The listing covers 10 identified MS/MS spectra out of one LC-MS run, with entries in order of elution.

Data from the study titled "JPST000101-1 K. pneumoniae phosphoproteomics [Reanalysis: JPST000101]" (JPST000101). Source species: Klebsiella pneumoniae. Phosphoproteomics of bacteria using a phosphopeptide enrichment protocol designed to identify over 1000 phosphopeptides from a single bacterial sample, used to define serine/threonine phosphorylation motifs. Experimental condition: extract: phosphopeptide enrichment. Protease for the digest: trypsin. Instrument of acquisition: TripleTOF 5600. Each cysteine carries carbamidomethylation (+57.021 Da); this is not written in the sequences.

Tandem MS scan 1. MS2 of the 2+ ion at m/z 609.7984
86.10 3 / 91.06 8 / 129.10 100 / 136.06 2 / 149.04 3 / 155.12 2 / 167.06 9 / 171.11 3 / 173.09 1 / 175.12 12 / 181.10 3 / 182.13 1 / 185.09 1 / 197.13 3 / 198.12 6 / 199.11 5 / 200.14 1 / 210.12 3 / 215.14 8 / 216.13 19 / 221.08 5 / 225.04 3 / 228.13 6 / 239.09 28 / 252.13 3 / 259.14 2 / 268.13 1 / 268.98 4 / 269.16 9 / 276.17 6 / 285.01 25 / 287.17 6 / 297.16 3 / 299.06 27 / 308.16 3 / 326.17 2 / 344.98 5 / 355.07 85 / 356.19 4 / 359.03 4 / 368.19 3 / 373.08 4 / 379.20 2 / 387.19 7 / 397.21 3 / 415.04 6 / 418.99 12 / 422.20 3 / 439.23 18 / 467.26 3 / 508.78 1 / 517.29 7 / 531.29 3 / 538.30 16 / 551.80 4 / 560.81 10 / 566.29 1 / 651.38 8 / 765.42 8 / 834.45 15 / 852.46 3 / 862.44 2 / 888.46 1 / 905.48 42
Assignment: SKAS(ph)NLVYTR
Reliability: almost certain, 99%
Molecular formula: C49H84N15O19P
Share of listed intensity explained: 33%
Order not fixed by the main ion series: S1-K2
Peak assignments: {"y8-H3PO4": 905.48, "b2": 216.13, "y3": 439.23, "y4": 538.30, "y7-H3PO4": 834.45, "y1": 175.12, "precursor-H3PO4(2+)": 560.81, "b3-H2O": 269.16, "y6": 765.42, "y5": 651.38, "y9-H3PO4(2+)": 517.29, "b2-H2O": 198.12, "b3": 287.17, "y2": 276.17, "b2-NH3": 199.11, "b4-H3PO4": 356.19, "imm L/I": 86.10, "y3-NH3": 422.20, "y2-NH3": 259.14}

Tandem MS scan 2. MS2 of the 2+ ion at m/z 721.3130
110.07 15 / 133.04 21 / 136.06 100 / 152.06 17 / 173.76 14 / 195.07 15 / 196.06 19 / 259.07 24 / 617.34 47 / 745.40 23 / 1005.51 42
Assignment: EM(ox)CPYQSLNQR
Reliability: highly likely, 90%
Molecular formula: C58H92N18O21S2
Share of listed intensity explained: 47%
Order not fixed by the main ion series: E1-C3, P4-Y5, S7-R11
Peak assignments: {"y5": 617.34, "y8": 1005.51, "b2-H2O": 259.07, "y6": 745.40, "imm C(cam)": 133.04}

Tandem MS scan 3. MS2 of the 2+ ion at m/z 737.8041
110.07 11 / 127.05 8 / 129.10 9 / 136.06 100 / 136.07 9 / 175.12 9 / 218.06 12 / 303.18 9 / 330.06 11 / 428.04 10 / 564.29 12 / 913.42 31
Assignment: GCETNGYEQFNR
Reliability: highly likely, 90%
Molecular formula: C60H87N19O23S
Share of listed intensity explained: 27%
Order not fixed by the main ion series: G1-C2, E3-N5, G6-E8, Q9-N11
Peak assignments: {"y7": 913.42, "y4": 564.29, "b2": 218.06, "y1": 175.12}

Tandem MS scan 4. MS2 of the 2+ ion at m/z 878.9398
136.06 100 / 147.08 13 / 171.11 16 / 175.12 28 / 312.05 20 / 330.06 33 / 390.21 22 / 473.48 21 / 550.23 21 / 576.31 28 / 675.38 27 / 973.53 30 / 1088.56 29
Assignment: AVVM(ox)DHDANIVSVSQR
Reliability: highly likely, 90%
Molecular formula: C72H121N23O26S
Share of listed intensity explained: 46%
Order not fixed by the main ion series: A1-V2, V3-H6, A8-I10, S12-V13, S14-Q15
Peak assignments: {"y9": 973.53, "y10": 1088.56, "y5": 576.31, "y1": 175.12, "y6": 675.38, "y3": 390.21, "b2": 171.11}

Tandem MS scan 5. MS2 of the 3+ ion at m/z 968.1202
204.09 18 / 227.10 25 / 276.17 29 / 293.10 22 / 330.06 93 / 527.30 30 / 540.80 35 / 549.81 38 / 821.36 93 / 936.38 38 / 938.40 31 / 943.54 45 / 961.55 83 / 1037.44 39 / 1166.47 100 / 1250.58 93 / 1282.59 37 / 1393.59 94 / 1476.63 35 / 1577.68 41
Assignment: EPIPVRPTAHYTM(ox)GGIETDQQCETR
Reliability: highly likely, 90%
Molecular formula: C121H192N36O43S2
Share of listed intensity explained: 65%
Order not fixed by the main ion series: E1-P2, I3-A9, Y11-M13, G14-I16, Q20-E23, T24-R25
Peak assignments: {"y9": 1166.47, "y12": 1393.59, "y6": 821.36, "b9": 961.55, "b9-H2O": 943.54, "y14-CH4SO": 1577.68, "y8": 1037.44, "b10(2+)": 549.81, "y7": 936.38, "b10-H2O(2+)": 540.80, "y2": 276.17, "b2": 227.10}

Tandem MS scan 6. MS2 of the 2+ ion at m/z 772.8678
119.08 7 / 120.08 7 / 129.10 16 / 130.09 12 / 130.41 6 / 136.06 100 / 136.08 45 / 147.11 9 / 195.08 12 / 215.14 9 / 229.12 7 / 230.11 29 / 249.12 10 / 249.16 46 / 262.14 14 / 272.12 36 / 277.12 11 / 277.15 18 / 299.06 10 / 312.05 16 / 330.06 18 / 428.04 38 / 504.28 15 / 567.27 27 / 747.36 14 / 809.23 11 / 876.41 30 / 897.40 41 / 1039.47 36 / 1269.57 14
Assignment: LYTQYEQDDTIR
Reliability: highly likely, 90%
Molecular formula: C67H101N17O25
Share of listed intensity explained: 31%
Order not fixed by the main ion series: L1-Y2, T3-Q4, Q7-D8, D9-R12
Peak assignments: {"a2": 249.16, "imm Y": 136.08, "y8": 1039.47, "y7": 876.41, "b2": 277.15, "y4": 504.28, "y6": 747.36}

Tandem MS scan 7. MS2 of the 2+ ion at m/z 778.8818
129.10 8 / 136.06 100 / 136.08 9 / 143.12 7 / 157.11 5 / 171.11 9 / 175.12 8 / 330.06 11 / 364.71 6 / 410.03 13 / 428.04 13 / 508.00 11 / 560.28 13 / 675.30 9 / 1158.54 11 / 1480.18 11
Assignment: GLIDPGETVDEAANR
Reliability: highly likely, 90%
Molecular formula: C64H105N19O26
Share of listed intensity explained: 25%
Order not fixed by the main ion series: G1-L2, I3-D4, P5-V9, E11-N14
Peak assignments: {"y5": 560.28, "y11": 1158.54, "b2": 171.11, "y6": 675.30, "y1": 175.12, "a2": 143.12, "y1-H2O": 157.11}

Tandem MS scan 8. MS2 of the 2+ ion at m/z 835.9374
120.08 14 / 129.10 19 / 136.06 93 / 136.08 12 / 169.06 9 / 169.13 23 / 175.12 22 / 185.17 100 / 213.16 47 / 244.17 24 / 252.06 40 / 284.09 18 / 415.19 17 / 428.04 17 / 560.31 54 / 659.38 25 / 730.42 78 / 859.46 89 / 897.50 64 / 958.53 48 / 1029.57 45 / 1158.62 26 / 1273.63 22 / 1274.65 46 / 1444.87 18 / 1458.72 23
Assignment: VIGQDEAVEAVSNAIR
Reliability: almost certain, 99%
Molecular formula: C70H119N21O26
Share of listed intensity explained: 60%
Order not fixed by the main ion series: V1-I2, G3-Q4, S12-I15
Peak assignments: {"a2": 185.17, "y8": 859.46, "y7": 730.42, "y5": 560.31, "y9": 958.53, "b2": 213.16, "y10": 1029.57, "y11": 1158.62, "y6": 659.38, "y14": 1458.72, "y1": 175.12, "y12": 1273.63, "int. DEAV": 415.19}

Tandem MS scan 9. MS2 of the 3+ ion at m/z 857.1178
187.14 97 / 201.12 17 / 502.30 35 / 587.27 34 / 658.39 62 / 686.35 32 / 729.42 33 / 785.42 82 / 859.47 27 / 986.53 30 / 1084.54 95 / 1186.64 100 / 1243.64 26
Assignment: RVESDVVNQGWISLQEAGVVIDR
Reliability: highly likely, 90%
Molecular formula: C111H181N33O37
Share of listed intensity explained: 78%
Order not fixed by the main ion series: R1-D5, N8-G10, W11-I12, S13-L14, Q15-E16, G18-V19, V20-R23
Peak assignments: {"y11": 1186.64, "b10": 1084.54, "b7": 785.42, "y6": 658.39, "y4": 502.30, "b5": 587.27, "y7": 729.42, "b6": 686.35, "y9": 986.53, "int. IS": 201.12}

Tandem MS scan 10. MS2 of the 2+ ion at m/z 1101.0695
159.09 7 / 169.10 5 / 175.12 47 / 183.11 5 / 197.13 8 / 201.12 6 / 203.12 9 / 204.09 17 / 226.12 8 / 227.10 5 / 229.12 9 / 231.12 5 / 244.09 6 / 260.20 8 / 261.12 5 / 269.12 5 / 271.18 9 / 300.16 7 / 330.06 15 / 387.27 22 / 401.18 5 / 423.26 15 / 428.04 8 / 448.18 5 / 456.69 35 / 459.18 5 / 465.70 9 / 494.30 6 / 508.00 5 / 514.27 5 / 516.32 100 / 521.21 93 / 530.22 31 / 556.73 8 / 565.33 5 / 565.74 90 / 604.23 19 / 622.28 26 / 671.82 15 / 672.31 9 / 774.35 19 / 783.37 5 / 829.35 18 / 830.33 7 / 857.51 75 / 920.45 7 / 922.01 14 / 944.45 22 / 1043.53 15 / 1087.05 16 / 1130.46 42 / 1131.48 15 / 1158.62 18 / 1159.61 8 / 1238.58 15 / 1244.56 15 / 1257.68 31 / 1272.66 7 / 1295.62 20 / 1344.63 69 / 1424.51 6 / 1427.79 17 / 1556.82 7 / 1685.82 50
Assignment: MVEREEAVVWDILDEVIR
Reliability: almost certain, 99%
Molecular formula: C97H157N25O31S
Share of listed intensity explained: 45%
Order not fixed by the main ion series: M1-V2, E3-E5, A7-V8, W10-D11, I12-D14, V16-I17
Peak assignments: {"y4": 516.32, "y7": 857.51, "b11": 1344.63, "b14": 1685.82, "y1": 175.12, "y10": 1257.68, "y3": 387.27, "b8": 944.45, "b6": 774.35, "y9": 1158.62, "y12": 1427.79, "b9": 1043.53, "a2": 203.12, "y2-NH3": 271.18, "int. VE": 229.12, "y13": 1556.82, "imm W": 159.09, "int. EAV": 300.16, "int. VE-CO": 201.12, "b2": 231.12, "int. VWDI": 514.27}